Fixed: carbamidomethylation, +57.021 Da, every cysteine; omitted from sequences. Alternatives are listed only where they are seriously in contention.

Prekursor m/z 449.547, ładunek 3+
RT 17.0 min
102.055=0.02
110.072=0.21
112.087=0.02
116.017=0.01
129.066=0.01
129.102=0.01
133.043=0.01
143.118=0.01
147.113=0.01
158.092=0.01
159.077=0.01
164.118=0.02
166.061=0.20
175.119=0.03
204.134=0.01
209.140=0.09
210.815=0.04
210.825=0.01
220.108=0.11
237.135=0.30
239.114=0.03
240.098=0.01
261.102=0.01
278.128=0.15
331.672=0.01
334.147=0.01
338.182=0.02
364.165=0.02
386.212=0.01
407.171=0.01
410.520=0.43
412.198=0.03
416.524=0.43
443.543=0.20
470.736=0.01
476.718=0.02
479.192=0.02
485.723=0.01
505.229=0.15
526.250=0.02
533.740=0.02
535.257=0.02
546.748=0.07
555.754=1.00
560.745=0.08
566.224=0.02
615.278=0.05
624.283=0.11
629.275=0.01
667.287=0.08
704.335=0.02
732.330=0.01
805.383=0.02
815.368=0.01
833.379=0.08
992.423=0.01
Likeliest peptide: VHTGERPYECV
P(correct): 99%
Elemental formula: C57H87N17O19S
Matched intensity: 67%
Backbone bonds with an ion: 9 of 10
Protein match: Zinc finger protein 586 (ZNF586, Q9NXT0)
Organism: Homo sapiens
Peak annotations:
mz,ion
102.06,immonium E
110.07,immonium H
112.09,immonium R-NH3
133.04,immonium C(cam)
159.08,int TG
209.14,a2
237.14,b2
331.67,b6-H2O²⁺
338.18,b3
407.17,y3
412.20,y6²⁺
416.52,y10³⁺
443.54,precursor-H2O³⁺
470.74,b8²⁺
476.72,y7²⁺
505.23,y8²⁺
526.25,b9-H2O²⁺
535.26,b9²⁺
546.75,y9-H2O²⁺
555.75,y9²⁺
615.28,b10²⁺
624.28,y10²⁺
667.29,y5
805.38,y6-H2O
992.42,y8-NH3

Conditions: The sample was prepared from Homo sapiens. Recorded for this sample: strain: U2OS; material: cells; method: Q Exactive HF; fraction: F1. Method used for fragmentation: HCD.